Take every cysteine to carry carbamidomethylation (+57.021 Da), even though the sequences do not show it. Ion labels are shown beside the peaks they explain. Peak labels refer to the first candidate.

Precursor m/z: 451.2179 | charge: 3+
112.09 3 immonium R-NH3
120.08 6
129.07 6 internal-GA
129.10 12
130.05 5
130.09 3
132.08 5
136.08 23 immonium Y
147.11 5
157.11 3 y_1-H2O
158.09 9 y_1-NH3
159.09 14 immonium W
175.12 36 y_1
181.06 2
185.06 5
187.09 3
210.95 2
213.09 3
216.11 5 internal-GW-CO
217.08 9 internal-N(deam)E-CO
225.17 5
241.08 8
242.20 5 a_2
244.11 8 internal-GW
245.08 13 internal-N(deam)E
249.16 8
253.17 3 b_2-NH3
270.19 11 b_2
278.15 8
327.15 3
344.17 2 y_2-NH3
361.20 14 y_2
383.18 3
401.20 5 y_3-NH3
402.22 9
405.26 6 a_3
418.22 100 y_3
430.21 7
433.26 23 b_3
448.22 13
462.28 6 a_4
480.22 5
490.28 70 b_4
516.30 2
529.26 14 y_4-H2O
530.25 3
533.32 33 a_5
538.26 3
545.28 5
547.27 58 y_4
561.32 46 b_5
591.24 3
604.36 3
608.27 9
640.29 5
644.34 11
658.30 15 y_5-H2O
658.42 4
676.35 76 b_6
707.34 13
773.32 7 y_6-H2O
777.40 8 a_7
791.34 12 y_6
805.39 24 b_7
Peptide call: RLYGAN(deam)EEGWR
Assignment confidence: 0.99
Modified residues: deamidation on N6
Molecular formula: C59H86N18O19
Error: +0.2 ppm
Bond coverage: 9 of 10
Taxon: Homo sapiens
Neutral mass: 1350.632 Da

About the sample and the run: The material is from Homo sapiens. Digestion was done with trypsin. Ion dissociation was performed by HCD.